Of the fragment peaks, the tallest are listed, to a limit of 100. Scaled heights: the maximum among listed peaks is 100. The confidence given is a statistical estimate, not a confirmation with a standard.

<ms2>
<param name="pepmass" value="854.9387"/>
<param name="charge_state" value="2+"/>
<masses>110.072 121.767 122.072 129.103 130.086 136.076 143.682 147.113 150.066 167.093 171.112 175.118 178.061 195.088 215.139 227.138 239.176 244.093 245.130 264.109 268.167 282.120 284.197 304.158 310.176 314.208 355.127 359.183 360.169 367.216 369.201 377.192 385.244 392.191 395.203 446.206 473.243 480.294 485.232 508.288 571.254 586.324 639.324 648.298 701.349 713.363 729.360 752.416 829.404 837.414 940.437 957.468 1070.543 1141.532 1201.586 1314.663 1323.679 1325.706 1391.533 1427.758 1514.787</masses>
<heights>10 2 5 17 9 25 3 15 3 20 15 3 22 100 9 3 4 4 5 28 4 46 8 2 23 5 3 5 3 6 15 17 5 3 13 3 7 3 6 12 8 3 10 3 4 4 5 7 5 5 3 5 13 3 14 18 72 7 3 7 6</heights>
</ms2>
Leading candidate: GHSILMIQQDLYYK
Match probability: 0.99
PTMs: none; Formula: C78H121N19O22S; Monoisotopic mass: 1707.8654 Da; Bond coverage: 12 of 13; Taxon: Bacillus subtilis; Precursor neutral mass: 1707.863 Da; Order not fixed by the main ion series: G1-H2
Assigned peaks: b(2) at 195.088 | b(3) at 282.120 | b(3)-H2O at 264.109 | imm. Y at 136.076 | y(2) at 310.176 | a(2) at 167.093 | y(10) at 1314.663 | b(4)-H2O at 377.192 | y(1)-H2O at 129.103 | y(1) at 147.113 | y(9) at 1201.586 | y(8) at 1070.543 | b(4) at 395.203 | b(5) at 508.288 | imm. H at 110.072 | b(6) at 639.324 | y(1)-NH3 at 130.086 | b(7) at 752.416 | y(3) at 473.243 | y(11) at 1427.758 | y(12) at 1514.787 | internal IQQD at 485.232 | y(7) at 957.468 | internal SIL at 314.208 | y(6) at 829.404 | internal LM at 245.130 | internal QD at 244.093 | y(5) at 701.349 | y(4) at 586.324 | a(5) at 480.294 | y(7)-NH3 at 940.437

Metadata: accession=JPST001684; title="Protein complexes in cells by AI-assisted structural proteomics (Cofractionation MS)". The sample is from Bacillus subtilis subsp. subtilis str. 168. Experimental condition: strain: 168. Proteins were cut into peptides with trypsin. Measurements were performed with Q Exactive as the instrument.